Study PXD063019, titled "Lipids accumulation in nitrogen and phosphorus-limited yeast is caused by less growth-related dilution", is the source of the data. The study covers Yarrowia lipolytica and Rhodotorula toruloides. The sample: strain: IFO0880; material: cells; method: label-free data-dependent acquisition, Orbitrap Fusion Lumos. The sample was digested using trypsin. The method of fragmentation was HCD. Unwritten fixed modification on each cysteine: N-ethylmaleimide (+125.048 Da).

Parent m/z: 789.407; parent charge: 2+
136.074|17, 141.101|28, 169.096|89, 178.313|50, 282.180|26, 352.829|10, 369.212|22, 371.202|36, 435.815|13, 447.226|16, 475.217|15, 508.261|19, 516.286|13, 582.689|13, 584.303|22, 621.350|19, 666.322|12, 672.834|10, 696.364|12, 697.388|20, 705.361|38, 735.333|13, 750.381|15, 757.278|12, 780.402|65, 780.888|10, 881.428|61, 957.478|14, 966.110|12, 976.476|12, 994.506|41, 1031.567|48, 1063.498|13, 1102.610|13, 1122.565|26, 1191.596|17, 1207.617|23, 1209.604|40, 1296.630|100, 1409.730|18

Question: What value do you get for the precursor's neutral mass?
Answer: Mass (neutral) 1576.799 Da, computed as (m/z − 1.00728) × 2.

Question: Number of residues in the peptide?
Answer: 14 residues in total.

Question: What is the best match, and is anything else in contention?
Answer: PAISSQIMELHHSK, probability 99%

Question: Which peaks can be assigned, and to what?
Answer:
m/z 141.101: a2
m/z 169.096: b2
m/z 282.180: b3
m/z 369.212: b4
m/z 371.202: y3
m/z 508.261: y4
m/z 584.303: b6
m/z 621.350: y5
m/z 672.834: b12^2
m/z 696.364: y12-18^2
m/z 697.388: b7
m/z 705.361: y12^2
m/z 750.381: y6
m/z 780.402: parent-18^2
m/z 780.888: parent-17^2
m/z 881.428: y7
m/z 957.478: b9
m/z 994.506: y8
m/z 1122.565: y9
m/z 1191.596: y10-18
m/z 1207.617: b11
m/z 1209.604: y10
m/z 1296.630: y11
m/z 1409.730: y12

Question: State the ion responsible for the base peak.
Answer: m/z: 1296.630 | Ion: y11 | Description: the last 11 residues (SSQIMELHHSK), charge 1+

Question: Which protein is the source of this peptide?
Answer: Superoxide dismutase (AAT19DRAFT_15909, A0A2T0A5F0, Rhodotorula toruloides), residues 31 to 44.

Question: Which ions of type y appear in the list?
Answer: y3, y4, y5, y6, y7, y8, y9, y10, y11 and y12.